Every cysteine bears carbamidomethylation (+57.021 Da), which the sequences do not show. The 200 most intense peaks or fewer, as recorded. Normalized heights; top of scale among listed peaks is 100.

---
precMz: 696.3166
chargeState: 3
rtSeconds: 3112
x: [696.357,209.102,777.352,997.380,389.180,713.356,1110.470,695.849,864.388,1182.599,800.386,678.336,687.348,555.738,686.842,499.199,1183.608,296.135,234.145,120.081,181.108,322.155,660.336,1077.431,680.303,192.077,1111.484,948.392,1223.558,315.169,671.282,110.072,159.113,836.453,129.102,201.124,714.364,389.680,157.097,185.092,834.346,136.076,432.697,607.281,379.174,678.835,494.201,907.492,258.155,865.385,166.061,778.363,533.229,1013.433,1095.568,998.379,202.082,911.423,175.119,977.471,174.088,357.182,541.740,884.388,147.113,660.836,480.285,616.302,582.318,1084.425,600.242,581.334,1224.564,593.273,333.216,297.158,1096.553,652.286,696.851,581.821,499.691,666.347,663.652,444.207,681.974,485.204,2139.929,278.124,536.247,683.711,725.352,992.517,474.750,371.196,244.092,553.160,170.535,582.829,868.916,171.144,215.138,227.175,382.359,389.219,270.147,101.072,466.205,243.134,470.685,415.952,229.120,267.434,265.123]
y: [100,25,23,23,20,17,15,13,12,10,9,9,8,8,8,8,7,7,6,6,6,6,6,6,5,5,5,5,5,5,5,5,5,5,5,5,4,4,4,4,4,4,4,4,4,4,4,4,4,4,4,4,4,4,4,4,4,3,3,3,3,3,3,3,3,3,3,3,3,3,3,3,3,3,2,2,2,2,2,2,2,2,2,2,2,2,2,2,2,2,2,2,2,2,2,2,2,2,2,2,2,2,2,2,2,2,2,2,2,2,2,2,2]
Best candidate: GPSESHSDAEILSPSVDGM(+15.99)R (0.99)
Mods: oxidation on M19
Monoisotopic mass: 2085.9273 Da
Error: +0.3 ppm
Share of listed intensity explained: 33%
Cleavages seen: 10 of 19
Measured neutral mass: 2085.928 Da
Stretches of unproven order: G1-E10
Ion assignments: 175.119 is y1 +R, 322.155 is y2 +M(+15.99), 379.174 is y3 +G, 494.201 is y4 +D, 593.273 is y5 +V, 680.303 is y6 +S, 777.352 is y7 +P, 389.180 is y7(2+), 864.388 is y8 +S, 432.697 is y8(2+), 977.471 is y9 +L, 997.380 is b10, 499.199 is b10(2+), 1110.470 is b11 +I, 555.738 is b11(2+), 1223.558 is b12 +L, 258.155 is y2-CH4SO, 616.302 is y6-CH4SO, 713.356 is y7-CH4SO, 357.182 is y7-CH4SO(2+), 800.386 is y8-CH4SO, 110.072 is H immonium, 389.680 is y7(2+)+i, 714.364 is y7-CH4SO+i, 778.363 is y7+i, 865.385 is y8+i, 998.379 is b10+i, 1224.564 is b12+i
Apparently also in the isolation window: AHSSTAGIADFVSK [z=2] - 147.113 is y1, 209.102 is b2, 234.145 is y2, 296.135 is b3, 333.216 is y3, 480.285 is y4, 666.347 is y6, 725.352 is b8, 836.453 is y8, 907.492 is y9, 911.423 is b10, 1095.568 is y11, 1182.599 is y12

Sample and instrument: Sample: Marchantia polymorpha. Recorded for this sample: run type: fraction series; material: thallus with rhizoids; pooled conditions: Tak-1, Tak-2, Mpfer-1, Mpmri-1; extract: strong cation exchange fractionation; fraction: SCX fraction 6. The protease here was trypsin. MS/MS on Q Exactive Plus, fragmentation by HCD.